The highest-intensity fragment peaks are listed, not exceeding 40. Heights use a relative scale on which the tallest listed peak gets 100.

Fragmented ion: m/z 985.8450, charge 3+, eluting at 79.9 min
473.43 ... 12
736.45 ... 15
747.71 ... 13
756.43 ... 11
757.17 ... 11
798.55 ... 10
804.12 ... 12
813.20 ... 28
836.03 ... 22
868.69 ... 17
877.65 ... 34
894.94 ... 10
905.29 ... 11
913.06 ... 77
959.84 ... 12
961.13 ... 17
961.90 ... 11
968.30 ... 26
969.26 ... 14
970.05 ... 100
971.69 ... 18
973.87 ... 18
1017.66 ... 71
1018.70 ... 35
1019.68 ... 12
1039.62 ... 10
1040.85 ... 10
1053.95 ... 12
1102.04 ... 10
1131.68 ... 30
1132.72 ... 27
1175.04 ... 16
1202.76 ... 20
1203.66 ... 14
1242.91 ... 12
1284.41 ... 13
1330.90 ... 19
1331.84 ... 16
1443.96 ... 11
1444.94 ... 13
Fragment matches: 736.45 [y7]; 756.43 [b7]; 757.17 [b14^2]; 868.69 [b16-H2O^2]; 877.65 [b16^2]; 913.06 [b17^2]; 961.13 [b18-H2O^2]; 970.05 [b18^2]; 1017.66 [y10]; 1131.68 [y11]; 1132.72 [y11 13C]; 1202.76 [y12]; 1203.66 [y12 13C]; 1284.41 [b24^2]; 1330.90 [y13]; 1331.84 [y13 13C]; 1443.96 [y14]
Proposed peptide: KDQ[Deamidated]TPGKGTLEDQIIQANPALEAFGNAK (confidence 0.30) or KDQTPGKGTLEDQIIQ[Deamidated]ANPALEAFGNAK (confidence 0.25) or KDQTPGKGTLEDQIIQAN[Deamidated]PALEAFGNAK (confidence 0.15) or KDQTPGKGTLEDQ[Deamidated]IIQANPALEAFGNAK (confidence 0.10)
Measured neutral mass: 2954.513 Da

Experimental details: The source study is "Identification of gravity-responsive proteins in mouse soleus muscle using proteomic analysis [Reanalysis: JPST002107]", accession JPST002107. The sample was obtained from Mus musculus. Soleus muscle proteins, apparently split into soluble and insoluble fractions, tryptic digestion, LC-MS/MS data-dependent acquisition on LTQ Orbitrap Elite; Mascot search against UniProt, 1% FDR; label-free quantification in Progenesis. Protease used: trypsin. Mass spectrometer: LTQ Orbitrap Elite. Fragmentation method: CID. Fragment m/z values are accurate only to about 0.5.